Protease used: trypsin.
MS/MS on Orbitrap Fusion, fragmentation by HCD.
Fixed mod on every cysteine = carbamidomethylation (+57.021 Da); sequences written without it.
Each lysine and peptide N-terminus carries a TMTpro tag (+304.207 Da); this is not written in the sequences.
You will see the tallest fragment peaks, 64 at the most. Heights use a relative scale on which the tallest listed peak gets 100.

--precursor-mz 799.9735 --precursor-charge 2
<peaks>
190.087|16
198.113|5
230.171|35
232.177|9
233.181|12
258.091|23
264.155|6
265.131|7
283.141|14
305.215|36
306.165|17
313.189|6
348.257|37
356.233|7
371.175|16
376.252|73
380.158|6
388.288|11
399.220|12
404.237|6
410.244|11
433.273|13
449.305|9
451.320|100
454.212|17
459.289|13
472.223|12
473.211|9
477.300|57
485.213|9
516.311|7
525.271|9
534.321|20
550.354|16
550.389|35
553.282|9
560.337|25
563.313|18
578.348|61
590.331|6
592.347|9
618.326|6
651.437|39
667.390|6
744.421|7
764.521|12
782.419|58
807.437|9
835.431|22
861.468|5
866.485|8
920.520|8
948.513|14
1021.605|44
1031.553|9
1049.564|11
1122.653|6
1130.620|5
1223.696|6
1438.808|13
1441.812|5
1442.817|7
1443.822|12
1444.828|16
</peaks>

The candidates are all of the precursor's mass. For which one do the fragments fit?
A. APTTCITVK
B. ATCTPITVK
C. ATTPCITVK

The answer is C. The b and y ions that match come to 9 for A, 11 for B and 13 for C.

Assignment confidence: 0.99
Peak annotations:
| m/z | ion |
|---|---|
| 258.091 | int PC |
| 305.215 | intact tag |
| 348.257 | a1 |
| 371.175 | int PCI |
| 376.252 | b1 |
| 449.305 | a2 |
| 451.320 | y1 |
| 459.289 | b2-H2O |
| 472.223 | int TPCI |
| 477.300 | b2 |
| 550.354 | a3 |
| 550.389 | y2 |
| 560.337 | b3-H2O |
| 578.348 | b3 |
| 651.437 | y3 |
| 764.521 | y4 |
| 807.437 | a5 |
| 835.431 | b5 |
| 920.520 | a6 |
| 948.513 | b6 |
| 1021.605 | y6 |
| 1031.553 | b7-H2O |
| 1049.564 | b7 |
| 1122.653 | y7 |
| 1130.620 | b8-H2O |
| 1223.696 | y8 |